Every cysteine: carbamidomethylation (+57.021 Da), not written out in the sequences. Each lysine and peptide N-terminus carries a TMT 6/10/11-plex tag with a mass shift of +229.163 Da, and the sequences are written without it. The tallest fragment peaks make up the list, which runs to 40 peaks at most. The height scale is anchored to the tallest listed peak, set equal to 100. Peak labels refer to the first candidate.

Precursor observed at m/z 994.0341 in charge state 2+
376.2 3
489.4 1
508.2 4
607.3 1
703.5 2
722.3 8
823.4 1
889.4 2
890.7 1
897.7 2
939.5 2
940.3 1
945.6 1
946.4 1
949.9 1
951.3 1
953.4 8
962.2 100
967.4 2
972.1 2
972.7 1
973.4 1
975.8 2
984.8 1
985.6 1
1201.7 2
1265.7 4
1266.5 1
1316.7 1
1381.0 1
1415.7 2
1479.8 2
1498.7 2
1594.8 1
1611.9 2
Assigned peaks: {"y1 +K": 376.2, "y4 +TIL": 703.5, "y8": 1265.7, "b2 +YD": 508.2, "b4 +VD": 722.3, "b10": 1498.7, "b11 +L": 1611.9}
Best hit: YDVDTQM[Oxidation]WTILK, firm, 99%
Calculated monoisotopic mass: 1986.0538 Da | Mass error: -0.1 ppm | Backbone bonds with an ion: 5 of 11 | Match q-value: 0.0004 | From protein: Attractin (ATRN, O75882) | Neutral mass: 1986.054 Da | Order not fixed by the main ion series: Y1-D2, V3-D4, T5-W8, T9-I10

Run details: Sample from Homo sapiens. Experimental condition: material: bronchoalveolar lavage fluid supernatant; mixed groups: active TB pretreatment and end of treatment in one TMT set; extract: albumin and IgG depleted, C18 StageTip fractionated peptides; fraction: fraction 5. Proteolysis: trypsin. Instrument and fragmentation method: Orbitrap Fusion Lumos, CID. MS2 resolution: low (0.5 m/z tolerance).